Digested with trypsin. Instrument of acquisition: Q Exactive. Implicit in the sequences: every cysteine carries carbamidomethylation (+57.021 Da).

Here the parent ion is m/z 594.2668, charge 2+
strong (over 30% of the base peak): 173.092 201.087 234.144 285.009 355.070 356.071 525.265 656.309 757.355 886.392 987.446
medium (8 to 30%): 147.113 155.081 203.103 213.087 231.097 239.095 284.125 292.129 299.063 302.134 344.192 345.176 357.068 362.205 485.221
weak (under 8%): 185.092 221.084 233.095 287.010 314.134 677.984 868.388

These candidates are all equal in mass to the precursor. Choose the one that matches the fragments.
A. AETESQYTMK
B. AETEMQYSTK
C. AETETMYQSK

It's C: AETETMYQSK. b and y ions matched: 6 for A, 6 for B and 10 for C.

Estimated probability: 0.99
Peaks accounted for: y1 at 147.11, a2 at 173.09, b2 at 201.09, int. ET-CO at 203.10, int. ET-H2O at 213.09, int. ET at 231.10, int. TM at 233.10, y2 at 234.14, b3-H2O at 284.13, int. YQ at 292.13, b3 at 302.13, y3-H2O at 344.19, y3-NH3 at 345.18, y3 at 362.21, y8-H2O^2 at 485.22, y4 at 525.27, y5 at 656.31, y6 at 757.36, y7-H2O at 868.39, y7 at 886.39, y8 at 987.45